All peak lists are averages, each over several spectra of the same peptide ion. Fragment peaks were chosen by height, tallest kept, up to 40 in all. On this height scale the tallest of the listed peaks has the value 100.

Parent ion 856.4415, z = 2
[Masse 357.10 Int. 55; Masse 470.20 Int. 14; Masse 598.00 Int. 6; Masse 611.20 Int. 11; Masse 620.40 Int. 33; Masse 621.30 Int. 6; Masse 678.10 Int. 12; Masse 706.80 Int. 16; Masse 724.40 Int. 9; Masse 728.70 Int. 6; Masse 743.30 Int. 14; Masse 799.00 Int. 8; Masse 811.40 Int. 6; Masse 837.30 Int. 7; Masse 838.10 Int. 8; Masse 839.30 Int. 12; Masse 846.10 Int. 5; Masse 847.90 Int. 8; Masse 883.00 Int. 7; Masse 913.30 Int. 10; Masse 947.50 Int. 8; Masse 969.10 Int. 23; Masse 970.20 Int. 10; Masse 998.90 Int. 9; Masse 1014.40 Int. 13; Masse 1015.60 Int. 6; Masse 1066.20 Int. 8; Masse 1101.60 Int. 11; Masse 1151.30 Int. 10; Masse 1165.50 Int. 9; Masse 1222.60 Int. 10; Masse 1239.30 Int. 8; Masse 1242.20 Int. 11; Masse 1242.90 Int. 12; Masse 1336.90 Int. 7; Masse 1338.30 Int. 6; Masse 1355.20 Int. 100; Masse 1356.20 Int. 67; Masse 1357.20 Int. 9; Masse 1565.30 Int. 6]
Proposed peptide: C(pyrocam)ITDPQTGLC(cam)LLPLK, 99%
Mods: cyclised carbamidomethylation on C1 and carbamidomethylation on C10
Calculated mass: 1710.8685 Da
Matched intensity: 73%
Protein's organism: Rattus norvegicus
Order not shown by the fragments: C1-I2, P5-Q6, G8-L9, C10-L11, P13-K15
Explained peaks: y3 at 357.10 | y4 at 470.20 | y11-H2O++ at 611.20 | y11++ at 620.40 | y12++ at 678.10 | y13++ at 728.70 | y6 at 743.30 | b7 at 799.00 | b8-H2O at 838.10 | y7-NH3 or b8-NH3 at 839.30 | y8 at 913.30 | b9 at 969.10 | b9 13C at 970.20 | y9 at 1014.40 | y9 13C at 1015.60 | y11-NH3 at 1222.60 | y11 at 1239.30 | b11 at 1242.20 | b12-NH3 at 1338.30 | b12 at 1355.20 | b12 13C at 1356.20

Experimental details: The biological source of the sample is Rattus norvegicus. Fragmented using CID. Low-resolution MS/MS; allow 0.5 m/z on fragment masses.